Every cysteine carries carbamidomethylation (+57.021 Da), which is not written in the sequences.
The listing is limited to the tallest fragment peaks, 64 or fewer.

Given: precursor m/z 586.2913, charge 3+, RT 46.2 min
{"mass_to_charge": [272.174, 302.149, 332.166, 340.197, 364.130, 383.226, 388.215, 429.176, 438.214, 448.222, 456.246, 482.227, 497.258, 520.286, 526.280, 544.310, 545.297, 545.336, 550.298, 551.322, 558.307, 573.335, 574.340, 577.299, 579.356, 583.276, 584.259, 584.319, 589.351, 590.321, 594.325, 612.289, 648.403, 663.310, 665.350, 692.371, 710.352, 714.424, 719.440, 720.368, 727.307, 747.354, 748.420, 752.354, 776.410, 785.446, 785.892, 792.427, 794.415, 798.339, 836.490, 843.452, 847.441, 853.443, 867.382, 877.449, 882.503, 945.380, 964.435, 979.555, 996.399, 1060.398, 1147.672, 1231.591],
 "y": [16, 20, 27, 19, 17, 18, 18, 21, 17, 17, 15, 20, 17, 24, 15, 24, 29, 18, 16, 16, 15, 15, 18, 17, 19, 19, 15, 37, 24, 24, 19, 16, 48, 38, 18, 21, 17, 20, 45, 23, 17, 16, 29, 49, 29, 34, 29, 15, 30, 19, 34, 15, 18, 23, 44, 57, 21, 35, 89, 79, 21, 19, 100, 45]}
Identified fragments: 550.298 (y4), 752.354 (y6 +SD), 867.382 (y7 +D), 964.435 (y8 +P), 1231.591 (y11 +PGI), 785.892 (y14 2+ +PNK), 526.280 (b4), 332.166 (b6-NH3 2+), 776.410 (b7-NH3), 388.215 (b7-H2O 2+), 340.197 (int. PNK)
ID: WPNKPGIPDSDLFDR, 90%
Modified residues: none
Molecular formula: C80H117N21O24
Theoretical neutral mass: 1755.8580 Da
Intensity explained: 22%
Bond coverage: 6 of 14
Order taken from the database: P2-K4, P5-I7, S10-D11, L12-R15

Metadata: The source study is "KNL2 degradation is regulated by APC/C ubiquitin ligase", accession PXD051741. Sample from Arabidopsis thaliana. Experimental condition: extract: IgG bead affinity purification, in-gel tryptic digest. Protease used: trypsin. Acquired on maXis.